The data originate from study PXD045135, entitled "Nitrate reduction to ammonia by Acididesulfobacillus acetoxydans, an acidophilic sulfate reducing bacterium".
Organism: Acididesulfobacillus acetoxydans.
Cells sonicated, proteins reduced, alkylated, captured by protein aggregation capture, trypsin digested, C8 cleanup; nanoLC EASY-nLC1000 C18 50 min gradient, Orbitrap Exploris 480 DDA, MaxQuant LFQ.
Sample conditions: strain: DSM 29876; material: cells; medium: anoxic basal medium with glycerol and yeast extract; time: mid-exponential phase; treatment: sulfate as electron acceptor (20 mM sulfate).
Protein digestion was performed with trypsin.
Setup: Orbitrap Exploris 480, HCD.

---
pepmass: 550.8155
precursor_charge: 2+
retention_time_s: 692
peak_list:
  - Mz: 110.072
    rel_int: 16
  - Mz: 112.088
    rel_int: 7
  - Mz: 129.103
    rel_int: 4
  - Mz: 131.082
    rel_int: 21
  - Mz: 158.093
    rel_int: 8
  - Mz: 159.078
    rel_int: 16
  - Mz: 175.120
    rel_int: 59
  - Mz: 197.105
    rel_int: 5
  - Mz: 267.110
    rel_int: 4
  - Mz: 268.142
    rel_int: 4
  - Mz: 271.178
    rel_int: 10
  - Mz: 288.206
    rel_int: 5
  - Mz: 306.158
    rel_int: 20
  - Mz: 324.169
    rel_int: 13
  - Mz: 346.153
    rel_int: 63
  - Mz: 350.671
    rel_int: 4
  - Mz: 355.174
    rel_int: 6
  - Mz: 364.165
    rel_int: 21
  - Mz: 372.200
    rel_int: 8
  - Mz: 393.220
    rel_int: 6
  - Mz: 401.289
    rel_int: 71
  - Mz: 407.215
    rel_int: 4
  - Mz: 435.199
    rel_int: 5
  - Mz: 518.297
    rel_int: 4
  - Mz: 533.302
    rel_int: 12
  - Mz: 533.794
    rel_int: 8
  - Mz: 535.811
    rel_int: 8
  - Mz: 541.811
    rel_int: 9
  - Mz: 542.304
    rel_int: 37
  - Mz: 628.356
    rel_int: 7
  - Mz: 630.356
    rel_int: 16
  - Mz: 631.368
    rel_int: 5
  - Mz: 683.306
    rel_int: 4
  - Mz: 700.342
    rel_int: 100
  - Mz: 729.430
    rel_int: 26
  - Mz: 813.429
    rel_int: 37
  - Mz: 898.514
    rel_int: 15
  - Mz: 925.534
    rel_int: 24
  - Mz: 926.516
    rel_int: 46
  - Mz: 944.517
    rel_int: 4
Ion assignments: imm R-NH3 112.09, a2 131.08, y1-NH3 158.09, b2 159.08, y1 175.12, y2-NH3 271.18, y2 288.21, b7(2+) 350.67, b4-NH3 355.17, b4 372.20, y3 401.29, b8(2+) 407.22, precursor-H2O(2+) 541.81, precursor-NH3(2+) 542.30, y5 630.36, b7-NH3 683.31, b7 700.34, y6 729.43, b8 813.43, a9 898.51, y8-NH3 925.53, b9 926.52
Candidates:
#1 SAGRVNDLIR (secure)
Modifications: none
Theoretical neutral mass: 1099.6098 Da
Precursor mass error: +6.0 ppm
Matched intensity: 72%
Species: Acididesulfobacillus acetoxydans
Residues whose order the peaks leave open: S1-A2, G3-R4, N6-D7